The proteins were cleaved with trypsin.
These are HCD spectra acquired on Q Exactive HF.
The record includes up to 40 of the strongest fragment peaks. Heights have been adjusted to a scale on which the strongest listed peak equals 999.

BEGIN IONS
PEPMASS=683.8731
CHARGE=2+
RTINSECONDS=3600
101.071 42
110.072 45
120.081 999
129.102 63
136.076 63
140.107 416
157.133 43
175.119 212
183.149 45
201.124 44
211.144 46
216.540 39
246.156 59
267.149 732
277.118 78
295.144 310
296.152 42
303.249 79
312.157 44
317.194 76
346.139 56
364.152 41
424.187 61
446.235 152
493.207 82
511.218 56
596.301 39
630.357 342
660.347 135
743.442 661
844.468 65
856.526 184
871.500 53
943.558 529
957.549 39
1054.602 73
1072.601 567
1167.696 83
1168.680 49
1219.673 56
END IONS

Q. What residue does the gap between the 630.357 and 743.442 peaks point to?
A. Difference 113.085, in line with leucine or isoleucine (L/I) (residue mass 113.084).

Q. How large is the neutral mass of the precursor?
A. 1365.732 Da, the result of (m/z minus 1.00728) times 2.

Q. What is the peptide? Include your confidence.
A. FFESIIK(prop)EAAR [very likely, 90%]

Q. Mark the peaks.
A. 120.081 [immonium F]; 267.149 [a2]; 743.442 [y6]; 1072.601 [y9]; 943.558 [y8]; 630.357 [y5]; 295.144 [b2]; 175.119 [y1]; 856.526 [y7]; 446.235 [y4]; 493.207 [b4-H2O]; 277.118 [FE internal]; 317.194 [y3]; 424.187 [b3]; 246.156 [y2]; 1219.673 [y10]; 511.218 [b4]; 346.139 [FES-H2O internal]; 201.124 [SI internal]; 364.152 [FES internal]

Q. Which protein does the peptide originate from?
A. Cancer/testis antigen family 45 member A1 (CT45A1, Q5HYN5), residues 161 to 171 (shared; other genes: 4).

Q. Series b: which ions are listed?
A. b2, b3 and b4.